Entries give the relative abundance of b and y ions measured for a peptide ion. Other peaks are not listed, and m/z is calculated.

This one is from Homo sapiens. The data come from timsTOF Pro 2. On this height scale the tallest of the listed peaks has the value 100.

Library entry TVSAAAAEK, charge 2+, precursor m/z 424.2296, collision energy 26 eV
(276.155, 4) <y2>; (288.155, 13) <b3>; (347.193, 5) <y3>; (359.193, 17) <b4>; (418.230, 24) <y4>; (489.267, 25) <y5>; (501.267, 11) <b6>; (560.304, 25) <y6>; (647.336, 100) <y7>; (746.404, 11) <y8>

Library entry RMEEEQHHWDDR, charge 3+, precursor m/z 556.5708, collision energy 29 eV
(290.146, 59) <y2>; (364.659, 13) <y5^2>; (402.171, 13) <b6^2>; (405.173, 23) <y3>; (417.191, 12) <b3>; (433.189, 56) <y6^2>; (470.701, 31) <b7^2>; (497.218, 27) <y7^2>; (539.230, 38) <b8^2>; (546.234, 36) <b4>;
(561.739, 46) <y8^2>; (591.252, 100) <y4>; (626.260, 26) <y9^2>; (675.277, 33) <b5>; (689.783, 16) <b10^2>; (690.782, 32) <y10^2>; (728.311, 48) <y5>; (756.302, 22) <y11^2>; (803.335, 47) <b6>; (865.370, 18) <y6>;
(940.394, 55) <b7>; (993.429, 6) <y7>; (1077.453, 31) <b8>

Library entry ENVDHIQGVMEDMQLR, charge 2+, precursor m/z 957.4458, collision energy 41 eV
(288.203, 100) <y2>; (458.188, 58) <b4>; (547.302, 45) <y4>; (595.247, 28) <b5>; (708.331, 51) <b6>; (836.390, 68) <b7>; (1021.481, 61) <y8>; (1078.502, 54) <y9>

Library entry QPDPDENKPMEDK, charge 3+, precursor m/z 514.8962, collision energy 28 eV
(226.119, 14) <b2>; (262.140, 21) <y2>; (310.141, 19) <y5^2>; (374.189, 25) <y6^2>; (391.182, 5) <y3>; (431.210, 26) <y7^2>; (438.198, 5) <b4>; (495.732, 14) <y8^2>; (522.223, 24) <y4>; (553.245, 43) <y9^2>;
(601.772, 33) <y10^2>; (619.276, 100) <y5>; (659.285, 38) <y11^2>; (682.268, 5) <b6>; (698.788, 27) <b12^2>; (707.811, 10) <y12^2>; (747.371, 14) <y6>; (796.311, 19) <b7>; (861.413, 15) <y7>

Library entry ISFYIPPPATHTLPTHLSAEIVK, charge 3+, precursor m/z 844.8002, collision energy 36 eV
(348.192, 24) <b3>; (359.265, 11) <y3>; (488.308, 16) <y4>; (511.255, 100) <b4>; (559.345, 3) <y5>; (624.339, 25) <b5>; (646.377, 8) <y6>; (663.348, 15) <b12^2>; (721.392, 15) <b6>; (723.409, 7) <y13^2>;
(773.933, 14) <y14^2>; (818.940, 3) <b15^2>; (857.978, 10) <y16^2>; (906.504, 14) <y17^2>; (955.031, 46) <y18^2>; (997.568, 6) <y9>; (1011.573, 17) <y19^2>; (1093.104, 3) <y20^2>; (1094.620, 3) <y10>; (1207.704, 3) <y11>;
(1210.155, 8) <y22^2>; (1308.752, 6) <y12>

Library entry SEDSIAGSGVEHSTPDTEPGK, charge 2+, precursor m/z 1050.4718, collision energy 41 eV
(301.187, 62) <y3>; (419.141, 85) <b4>; (531.277, 40) <y5>; (532.225, 100) <b5>; (743.357, 42) <y7>; (844.405, 81) <y8>; (931.437, 19) <y9>

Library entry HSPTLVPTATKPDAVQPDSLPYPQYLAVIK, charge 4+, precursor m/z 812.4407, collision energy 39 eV
(225.098, 36) <b2>; (260.197, 38) <y2>; (318.179, 41) <b6^2>; (359.265, 35) <y3>; (423.199, 29) <b4>; (430.302, 28) <y4>; (466.284, 49) <y8^2>; (503.272, 17) <b10^2>; (536.283, 68) <b5>; (543.386, 56) <y5>;
(596.342, 62) <y10^2>; (635.351, 73) <b6>; (652.884, 60) <y11^2>; (673.359, 28) <b13^2>; (706.450, 36) <y6>; (708.878, 18) <b14^2>; (732.404, 37) <b7>; (758.412, 100) <b15^2>; (802.440, 9) <y14^2>; (822.441, 40) <b16^2>;
(833.452, 8) <b8>; (834.508, 33) <y7>; (904.489, 39) <b9>; (931.561, 53) <y8>; (971.997, 31) <b19^2>; (1005.536, 30) <b10>; (1094.625, 21) <y9>; (1158.597, 8) <b22^2>; (1191.677, 23) <y10>; (1506.820, 27) <y13>

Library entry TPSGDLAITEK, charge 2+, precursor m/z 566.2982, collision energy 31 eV
(377.203, 68) <y3>; (458.188, 73) <b5>; (642.309, 100) <b7>; (674.408, 82) <y6>; (789.435, 38) <y7>; (846.457, 77) <y8>; (856.441, 38) <b9>; (933.489, 82) <y9>